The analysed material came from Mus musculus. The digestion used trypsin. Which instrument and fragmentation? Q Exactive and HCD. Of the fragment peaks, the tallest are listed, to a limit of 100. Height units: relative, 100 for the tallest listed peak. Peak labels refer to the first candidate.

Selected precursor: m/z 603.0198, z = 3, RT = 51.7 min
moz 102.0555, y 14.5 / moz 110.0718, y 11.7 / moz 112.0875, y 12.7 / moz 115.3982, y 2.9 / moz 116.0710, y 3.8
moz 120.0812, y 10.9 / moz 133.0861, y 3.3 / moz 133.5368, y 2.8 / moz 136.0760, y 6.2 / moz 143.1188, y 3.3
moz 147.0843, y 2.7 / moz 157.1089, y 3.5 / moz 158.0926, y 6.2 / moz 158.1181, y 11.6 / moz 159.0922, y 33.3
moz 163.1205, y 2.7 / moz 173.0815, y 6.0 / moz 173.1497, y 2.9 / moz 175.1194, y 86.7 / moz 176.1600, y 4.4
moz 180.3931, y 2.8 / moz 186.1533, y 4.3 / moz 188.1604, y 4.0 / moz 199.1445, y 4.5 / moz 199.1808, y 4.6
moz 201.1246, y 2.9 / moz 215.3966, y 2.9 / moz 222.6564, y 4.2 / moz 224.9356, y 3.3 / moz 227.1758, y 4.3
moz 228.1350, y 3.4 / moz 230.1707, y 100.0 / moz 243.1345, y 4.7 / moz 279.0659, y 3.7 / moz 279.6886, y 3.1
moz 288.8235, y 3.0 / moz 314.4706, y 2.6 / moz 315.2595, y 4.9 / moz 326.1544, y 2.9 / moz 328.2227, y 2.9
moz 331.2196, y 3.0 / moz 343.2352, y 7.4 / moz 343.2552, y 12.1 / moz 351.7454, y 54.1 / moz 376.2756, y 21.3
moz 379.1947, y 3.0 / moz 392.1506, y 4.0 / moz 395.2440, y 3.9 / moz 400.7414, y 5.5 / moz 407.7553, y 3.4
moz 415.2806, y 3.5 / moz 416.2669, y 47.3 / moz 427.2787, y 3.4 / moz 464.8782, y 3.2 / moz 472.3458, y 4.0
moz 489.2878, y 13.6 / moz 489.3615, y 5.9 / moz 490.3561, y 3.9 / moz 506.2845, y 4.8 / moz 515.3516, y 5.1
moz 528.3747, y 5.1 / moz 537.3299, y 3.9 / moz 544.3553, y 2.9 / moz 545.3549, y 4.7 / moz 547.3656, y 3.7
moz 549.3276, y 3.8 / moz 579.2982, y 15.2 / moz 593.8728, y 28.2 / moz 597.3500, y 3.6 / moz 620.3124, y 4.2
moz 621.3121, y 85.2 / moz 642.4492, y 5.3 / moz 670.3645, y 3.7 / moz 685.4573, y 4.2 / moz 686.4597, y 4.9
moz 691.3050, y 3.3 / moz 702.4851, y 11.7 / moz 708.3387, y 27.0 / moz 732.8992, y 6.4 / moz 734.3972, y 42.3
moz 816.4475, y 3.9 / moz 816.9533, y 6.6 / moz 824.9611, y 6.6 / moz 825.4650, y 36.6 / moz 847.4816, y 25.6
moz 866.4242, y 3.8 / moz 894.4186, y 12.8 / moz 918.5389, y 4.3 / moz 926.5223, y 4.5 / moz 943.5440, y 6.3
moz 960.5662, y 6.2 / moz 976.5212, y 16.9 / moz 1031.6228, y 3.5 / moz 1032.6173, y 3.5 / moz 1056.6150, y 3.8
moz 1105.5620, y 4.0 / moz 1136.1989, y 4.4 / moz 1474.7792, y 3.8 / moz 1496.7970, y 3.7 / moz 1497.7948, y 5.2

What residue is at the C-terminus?
Arginine [R].

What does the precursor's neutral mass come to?
1806.038 Da; that is (m/z − 1.00728) times 3.

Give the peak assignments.
- imm. E, 102.0555
- imm. R-NH3, 112.0875
- y1-H2O, 157.1089
- y1-NH3, 158.0926
- y1, 175.1194
- int(LL-CO), 199.1808
- int(LL), 227.1758
- whole tag, 230.1707
- int(LE), 243.1345
- int(M[Dioxidation]D), 279.0659
- a1, 315.2595
- y4-NH3 2+, 343.2352
- b1, 343.2552
- y4 2+, 351.7454
- int(M[Dioxidation]DL), 392.1506
- y5-NH3 2+, 407.7553
- y5 2+, 416.2669
- b2, 506.2845
- y2-NH3, 515.3516
- int(GLK[TMT6plex]), 528.3747
- y7 2+, 537.3299
- y8 2+, 593.8728
- b3, 621.3121
- y4-NH3, 685.4573
- y4, 702.4851
- y10 2+, 732.8992
- b4, 734.3972
- b5, 847.4816
- y6-NH3, 943.5440
- y6, 960.5662
- b6, 976.5212
- b7, 1105.5620

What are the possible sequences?
[TMT6plex]-LM[Dioxidation]DLLEEGLK[TMT6plex]R 0.90